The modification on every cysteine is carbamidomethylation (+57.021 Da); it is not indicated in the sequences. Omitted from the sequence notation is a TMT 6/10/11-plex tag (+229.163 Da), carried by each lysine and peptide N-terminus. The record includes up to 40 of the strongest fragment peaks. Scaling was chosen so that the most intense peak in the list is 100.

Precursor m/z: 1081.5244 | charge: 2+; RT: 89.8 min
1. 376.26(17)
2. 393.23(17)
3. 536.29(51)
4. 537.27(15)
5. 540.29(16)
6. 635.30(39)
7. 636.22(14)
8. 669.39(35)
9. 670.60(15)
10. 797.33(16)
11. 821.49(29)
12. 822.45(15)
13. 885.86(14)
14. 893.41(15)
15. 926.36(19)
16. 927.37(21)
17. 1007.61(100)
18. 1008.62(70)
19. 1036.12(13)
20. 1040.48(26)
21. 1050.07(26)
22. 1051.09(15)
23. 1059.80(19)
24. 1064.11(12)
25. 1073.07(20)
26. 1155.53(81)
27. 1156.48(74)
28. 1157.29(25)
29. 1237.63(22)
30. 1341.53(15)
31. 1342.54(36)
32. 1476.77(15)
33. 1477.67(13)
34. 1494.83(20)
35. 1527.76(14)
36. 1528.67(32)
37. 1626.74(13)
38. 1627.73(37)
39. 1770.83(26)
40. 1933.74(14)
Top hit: YFEQENDWWVCK, 99%
Modifications: only the fixed ones
Matched intensity: 64%
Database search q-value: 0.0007
Taxon: Homo sapiens
Precursor neutral mass: 2161.034 Da
Specificity: one end was not made by the enzyme
Residues the ladder does not order: none
Explained peaks: [(376.26, "y1"), (536.29, "y2"), (635.30, "y3"), (821.49, "y4"), (1007.61, "y5"), (885.86, "y11++"), (393.23, "b1"), (540.29, "b2"), (669.39, "b3"), (797.33, "b4"), (926.36, "b5"), (1040.48, "b6"), (1155.53, "b7"), (1341.53, "b8"), (1527.76, "b9"), (1626.74, "b10"), (537.27, "y2 isotope"), (636.22, "y3 isotope"), (822.45, "y4 isotope"), (1008.62, "y5 isotope"), (1156.48, "b7 isotope")]

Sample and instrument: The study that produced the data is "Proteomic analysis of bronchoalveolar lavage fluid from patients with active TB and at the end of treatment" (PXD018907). Material from Homo sapiens was analysed. Sample conditions: material: bronchoalveolar lavage fluid supernatant; mixed groups: active TB pretreatment and end of treatment in one TMT set; extract: albumin and IgG depleted, C18 StageTip fractionated peptides; fraction: fraction 6. Proteolysis was carried out with trypsin. Fragmentation by CID; spectra measured on Orbitrap Fusion Lumos. Fragment masses are of low resolution, good to about 0.5 m/z.